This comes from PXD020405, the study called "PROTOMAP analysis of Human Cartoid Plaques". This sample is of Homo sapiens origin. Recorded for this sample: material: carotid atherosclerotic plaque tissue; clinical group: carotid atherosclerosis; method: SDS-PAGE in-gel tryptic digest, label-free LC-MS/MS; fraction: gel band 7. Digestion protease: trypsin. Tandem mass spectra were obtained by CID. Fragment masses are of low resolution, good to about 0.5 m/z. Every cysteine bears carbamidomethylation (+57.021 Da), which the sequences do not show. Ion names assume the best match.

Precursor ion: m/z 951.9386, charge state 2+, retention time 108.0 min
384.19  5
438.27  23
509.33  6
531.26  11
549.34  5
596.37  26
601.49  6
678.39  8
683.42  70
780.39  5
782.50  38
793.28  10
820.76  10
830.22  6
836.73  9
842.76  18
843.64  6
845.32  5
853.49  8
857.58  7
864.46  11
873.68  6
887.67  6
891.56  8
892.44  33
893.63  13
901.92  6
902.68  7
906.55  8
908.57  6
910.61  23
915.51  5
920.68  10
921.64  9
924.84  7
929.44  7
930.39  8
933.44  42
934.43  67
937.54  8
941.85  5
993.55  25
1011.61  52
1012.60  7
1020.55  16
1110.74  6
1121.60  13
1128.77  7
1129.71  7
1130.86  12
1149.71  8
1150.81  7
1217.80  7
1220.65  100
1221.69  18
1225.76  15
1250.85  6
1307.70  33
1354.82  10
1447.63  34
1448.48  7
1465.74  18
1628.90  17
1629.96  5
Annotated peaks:
438.27: y3
509.33: y4
596.37: y5
683.42: y6
782.50: y7
910.61: y8
1011.61: y9
1110.74: y10
1225.76: y11
1354.82: y12
549.34: b5
678.39: b6
892.44: b8
993.55: b9
1121.60: b10
1220.65: b11
1307.70: b12
1465.74: b14
1628.90: b15
836.73: y15-H2O^2+
384.19: b4-H2O
531.26: b5-H2O
1447.63: b14-H2O
864.46: a8
793.28: b7 or y14-H2O^2+
893.63: b8 13C
1012.60: y9 13C
1221.69: b11 13C
1448.48: b14-H2O 13C
1629.96: b15 13C
Putative peptide: (+27.99)-NASTFEDVTQVSSAYQK (85%)
Modified residues: formylation on the N-terminus
Formula: C81H123N21O32
Error: -0.9 ppm
Explained intensity: 64%
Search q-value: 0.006
Precursor neutral mass: 1901.863 Da
Residues whose order the peaks leave open: N1-F5, Q16-K17